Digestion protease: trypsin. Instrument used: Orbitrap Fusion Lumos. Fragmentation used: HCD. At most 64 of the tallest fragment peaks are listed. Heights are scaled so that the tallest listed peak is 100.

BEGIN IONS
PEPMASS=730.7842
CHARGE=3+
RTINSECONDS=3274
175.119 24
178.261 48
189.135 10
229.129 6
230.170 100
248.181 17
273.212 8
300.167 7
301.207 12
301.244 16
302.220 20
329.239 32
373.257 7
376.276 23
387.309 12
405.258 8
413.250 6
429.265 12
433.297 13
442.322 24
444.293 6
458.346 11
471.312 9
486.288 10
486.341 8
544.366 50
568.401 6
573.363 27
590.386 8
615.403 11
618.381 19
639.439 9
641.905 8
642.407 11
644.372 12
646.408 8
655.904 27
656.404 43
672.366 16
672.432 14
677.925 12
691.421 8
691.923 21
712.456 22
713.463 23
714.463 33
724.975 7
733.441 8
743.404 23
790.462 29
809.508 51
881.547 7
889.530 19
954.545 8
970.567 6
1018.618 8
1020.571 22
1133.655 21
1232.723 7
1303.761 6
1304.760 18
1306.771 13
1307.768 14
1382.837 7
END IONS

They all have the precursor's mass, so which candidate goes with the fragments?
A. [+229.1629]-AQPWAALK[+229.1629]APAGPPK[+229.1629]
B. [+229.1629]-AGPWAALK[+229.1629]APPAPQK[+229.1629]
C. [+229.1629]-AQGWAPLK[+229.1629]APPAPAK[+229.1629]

(C)
Matched b and y ions by option: 4 for A, 3 for B and 14 for C.

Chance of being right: 99%
Annotated peaks:
ion	m/z
y1 +K[+229.1629]	376.276
y3 +PA	544.366
y4 +A	615.403
y5 +P	712.456
y6 +P	809.508
y6²⁺	405.258
y13²⁺	881.547
b1 +[+229.1629]-A	301.207
b2 +Q	429.265
b3 +G	486.288
b4 +W	672.366
b5 +A	743.404
b8²⁺ +PLK[+229.1629]	655.904
b9²⁺ +A	691.421
a1	273.212
a4	644.372
internal PLK[+229.1629]	568.401
internal APLK[+229.1629]	639.439
tag ion	230.170
b8²⁺ M+1	656.404
Probably mixed in: [+229.1629]-VIMVGSGGVGK[+229.1629] (2+), giving y2 433.297, b2 442.322, b3 573.363, y5 646.408, b4 672.432, y6 733.441, y7 790.462, y8 889.530, y9 1020.571, y10 1133.655